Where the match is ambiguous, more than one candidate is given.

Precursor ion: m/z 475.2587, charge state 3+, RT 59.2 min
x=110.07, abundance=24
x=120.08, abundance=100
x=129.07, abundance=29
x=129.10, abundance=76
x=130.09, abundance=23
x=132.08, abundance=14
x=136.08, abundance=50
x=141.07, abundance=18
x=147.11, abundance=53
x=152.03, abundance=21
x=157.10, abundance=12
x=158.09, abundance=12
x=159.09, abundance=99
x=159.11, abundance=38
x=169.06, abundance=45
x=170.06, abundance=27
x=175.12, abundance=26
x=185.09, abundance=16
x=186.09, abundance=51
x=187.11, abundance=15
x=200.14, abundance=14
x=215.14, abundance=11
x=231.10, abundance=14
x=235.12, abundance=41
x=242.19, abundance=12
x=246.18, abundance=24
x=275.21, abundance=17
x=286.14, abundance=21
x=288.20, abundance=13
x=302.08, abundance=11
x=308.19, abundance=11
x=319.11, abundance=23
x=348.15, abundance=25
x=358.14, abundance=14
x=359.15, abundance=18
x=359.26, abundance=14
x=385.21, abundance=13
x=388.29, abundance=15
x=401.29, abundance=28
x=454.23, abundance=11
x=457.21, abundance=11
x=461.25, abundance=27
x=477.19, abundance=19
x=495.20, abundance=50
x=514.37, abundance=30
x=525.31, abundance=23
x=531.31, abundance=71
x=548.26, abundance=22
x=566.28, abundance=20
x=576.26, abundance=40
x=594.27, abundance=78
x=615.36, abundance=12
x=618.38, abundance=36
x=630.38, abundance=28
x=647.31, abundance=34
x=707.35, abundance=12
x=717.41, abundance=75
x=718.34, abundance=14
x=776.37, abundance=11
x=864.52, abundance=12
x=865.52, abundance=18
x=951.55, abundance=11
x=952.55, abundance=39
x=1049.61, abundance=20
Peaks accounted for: 147.11 [y(1)+]; 246.18 [y(2)+]; 359.26 [y(3)+]; 531.31 [y(5)+]; 630.38 [y(6)+]; 717.41 [y(7)+]; 235.12 [b(2)+]; 495.20 [b(4)+]; 594.27 [b(5)+]; 707.35 [b(6)+]; 129.10 [y(1)-H2O+]; 130.09 [y(1)-NH3+]; 348.15 [b(3)-H2O+]; 477.19 [b(4)-H2O+]; 576.26 [b(5)-H2O+]; 776.37 [b(7)-H2O+]; 566.28 [a(5)+]; 286.14 [GDI internal]; 358.14 [PME internal]; 359.15 [SVGD internal]; 385.21 [VGDI internal]; 457.21 [PMEV internal]; 110.07 [Imm-H]
Proposed peptide: HPMEVISVGDIVK (50%); or HPMEVLSVGDIVK (50%)
Precursor neutral mass: 1422.754 Da
Likely also present: GQWPSFVTEIKK (3+, m/z 473.93): 186.09 [b(2)+]; 275.21 [y(2)+]; 388.29 [y(3)+]; 618.38 [y(5)+]; 864.52 [y(7)+]; 951.55 [y(8)+]

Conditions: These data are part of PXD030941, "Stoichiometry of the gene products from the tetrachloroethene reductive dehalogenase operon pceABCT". Source organism: Dehalobacter restrictus. Proteins were subjected to digestion with trypsin. The fragmentation method was HCD, and the measurements were made on Orbitrap Exploris 480.